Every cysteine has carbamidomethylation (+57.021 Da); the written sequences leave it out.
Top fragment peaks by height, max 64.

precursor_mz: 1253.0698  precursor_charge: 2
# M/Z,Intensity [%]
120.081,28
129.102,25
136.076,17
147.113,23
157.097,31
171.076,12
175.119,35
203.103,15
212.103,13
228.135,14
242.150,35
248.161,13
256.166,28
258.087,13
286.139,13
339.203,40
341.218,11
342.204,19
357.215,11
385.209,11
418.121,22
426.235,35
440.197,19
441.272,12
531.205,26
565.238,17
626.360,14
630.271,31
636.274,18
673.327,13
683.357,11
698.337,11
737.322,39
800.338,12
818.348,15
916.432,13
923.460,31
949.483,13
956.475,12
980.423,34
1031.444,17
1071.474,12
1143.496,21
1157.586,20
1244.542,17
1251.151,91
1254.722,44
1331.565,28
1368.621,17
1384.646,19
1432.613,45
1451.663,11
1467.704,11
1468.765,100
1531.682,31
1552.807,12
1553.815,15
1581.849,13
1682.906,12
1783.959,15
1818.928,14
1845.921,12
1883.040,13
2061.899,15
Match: [Carbamyl]-LVTSPCCIVTSTYGWTANM[Oxidation]ER
Reliability: high
Not ruled out: -
Modified residues: carbamylation on the N-terminus and oxidation on M19; Chemical formula: C105H165N29O36S3; Calculated monoisotopic mass: 2504.1134 Da; Share of listed intensity explained: 46%; Cleavages seen: 14 of 20; Protein: Heat shock protein HSP 90-alpha (HSP90AA1, P07900); Organism: Homo sapiens; Observed mass: 2504.125 Da
Fragment matches: 175.119 y1, 565.238 y4, 636.274 y5, 737.322 y6, 980.423 y8, 1143.496 y9, 1244.542 y10, 1331.565 y11, 1432.613 y12, 1531.682 y13, 2061.899 y17, 1031.444 y17++, 157.097 b1, 256.166 b2, 357.215 b3, 673.327 y6-CH4SO, 916.432 y8-CH4SO, 1368.621 y12-CH4SO, 339.203 b3-H2O, 426.235 b4-H2O, 129.102 a1, 286.139 internal-TSP, 385.209 internal-VTSP, 418.121 internal-PCC, 531.205 internal-PCCI, 630.271 internal-PCCIV, 136.076 imm. Y

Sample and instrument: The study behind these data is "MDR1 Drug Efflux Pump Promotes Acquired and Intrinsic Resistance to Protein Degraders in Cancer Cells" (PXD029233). Derived from Homo sapiens. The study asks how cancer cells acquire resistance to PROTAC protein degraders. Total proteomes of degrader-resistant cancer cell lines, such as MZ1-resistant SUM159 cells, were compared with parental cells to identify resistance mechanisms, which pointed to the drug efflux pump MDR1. Sample details: strain: SUM159; material: cancer cells; resistance: MZ1-resistant; extract: total proteome. Protein cleavage by trypsin. Method used for fragmentation: HCD.